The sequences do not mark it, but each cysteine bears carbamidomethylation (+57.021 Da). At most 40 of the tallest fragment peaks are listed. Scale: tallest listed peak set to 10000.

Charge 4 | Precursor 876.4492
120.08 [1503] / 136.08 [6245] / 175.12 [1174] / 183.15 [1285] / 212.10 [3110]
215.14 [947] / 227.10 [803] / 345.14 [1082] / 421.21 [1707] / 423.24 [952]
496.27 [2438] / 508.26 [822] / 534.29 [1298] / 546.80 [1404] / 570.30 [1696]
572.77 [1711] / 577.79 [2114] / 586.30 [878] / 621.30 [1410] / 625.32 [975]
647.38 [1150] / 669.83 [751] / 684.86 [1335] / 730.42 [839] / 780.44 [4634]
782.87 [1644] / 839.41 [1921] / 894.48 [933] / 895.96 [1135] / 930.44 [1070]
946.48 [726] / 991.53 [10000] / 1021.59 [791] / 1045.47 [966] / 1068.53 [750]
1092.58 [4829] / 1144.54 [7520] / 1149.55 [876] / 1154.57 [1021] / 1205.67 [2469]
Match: VN(+0.98)SQRPFNAEPPPELLTENYITPNPIFFTR
Confidence in the match: leaning
Alternatives: VNSQ(+0.98)RPFNAEPPPELLTENYITPNPIFFTR, doubtful
From protein: Sulfite oxidase, mitochondrial (SUOX, P51687)
Fragment ions, taking the likeliest candidate: 175.12: y1; 423.24: y3; 570.30: y4; 780.44: y6; 894.48: y7; 991.53: y8; 496.27: y8^2; 1092.58: y9; 546.80: y9^2; 1205.67: y10; 586.30: b5; 508.26: b9^2; 1144.54: b10; 572.77: b10^2; 621.30: b11^2; 669.83: b12^2; 782.87: b14^2; 839.41: b15^2; 895.96: b16^2; 946.48: b17^2; 1149.55: b20^2; 212.10: internal-PN; 215.14: internal-LT; 227.10: internal-EP; 345.14: internal-TEN; 421.21: internal-EPPP; 534.29: internal-PPPEL; 647.38: internal-PPPELL; 120.08: F immonium; 136.08: Y immonium

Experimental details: Sample from Homo sapiens. Proteolysis was carried out with trypsin. Spectra were acquired by HCD fragmentation.